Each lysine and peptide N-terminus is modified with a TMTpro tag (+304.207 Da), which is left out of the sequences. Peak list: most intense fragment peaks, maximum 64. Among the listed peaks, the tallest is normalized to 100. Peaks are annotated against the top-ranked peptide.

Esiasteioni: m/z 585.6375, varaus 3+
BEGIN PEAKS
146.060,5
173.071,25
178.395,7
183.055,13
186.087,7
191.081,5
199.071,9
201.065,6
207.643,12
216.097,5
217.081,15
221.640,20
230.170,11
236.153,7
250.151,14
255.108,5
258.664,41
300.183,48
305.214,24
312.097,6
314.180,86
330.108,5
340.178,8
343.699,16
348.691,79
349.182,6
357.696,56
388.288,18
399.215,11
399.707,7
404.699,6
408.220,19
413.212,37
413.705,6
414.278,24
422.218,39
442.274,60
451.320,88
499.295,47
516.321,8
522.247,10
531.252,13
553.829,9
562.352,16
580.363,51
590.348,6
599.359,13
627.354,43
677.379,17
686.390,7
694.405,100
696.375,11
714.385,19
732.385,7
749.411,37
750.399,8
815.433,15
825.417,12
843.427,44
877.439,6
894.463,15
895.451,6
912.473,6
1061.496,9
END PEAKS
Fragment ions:
  186.087 internal GQ
  199.071 internal SE-H2O
  216.097 internal QS
  217.081 internal SE
  221.640 b1++
  250.151 b2++
  305.214 tag ion
  314.180 b3++
  348.691 b4-H2O++
  349.182 b4-NH3++
  357.696 b4++
  413.212 b5-H2O++
  413.705 b5-NH3++
  414.278 a1
  422.218 b5++
  442.274 b1
  451.320 y1
  499.295 b2
  522.247 b6-H2O++
  531.252 b6++
  562.352 y2-H2O
  580.363 y2
  599.359 a3
  627.354 b3
  677.379 y3-NH3
  686.390 a4
  694.405 y3
  696.375 b4-H2O
  714.385 b4
  815.433 a5
  825.417 b5-H2O
  843.427 b5
  894.463 y4-H2O
  895.451 y4-NH3
  912.473 y4
  1061.496 b6
Putative peptide: HGQSEW(+31.99)NEK, 90%
Mods: dioxidation on W6
Chemical formula: C63[13C]14H117N17[15N]4O25
Explained intensity: 74%
Bonds covered: 8 of 8
Precursor neutral mass: 1753.891 Da

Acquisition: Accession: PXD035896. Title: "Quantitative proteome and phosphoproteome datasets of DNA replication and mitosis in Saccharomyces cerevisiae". The sample material stems from Saccharomyces cerevisiae. Conditions of this sample: strain: W303; material: cells; genotype: wild type; medium: YEPD (yeast extract, peptone, glucose); method: TMT isobaric labelling. Proteolytic enzyme: trypsin. The peptide ions were fragmented by HCD.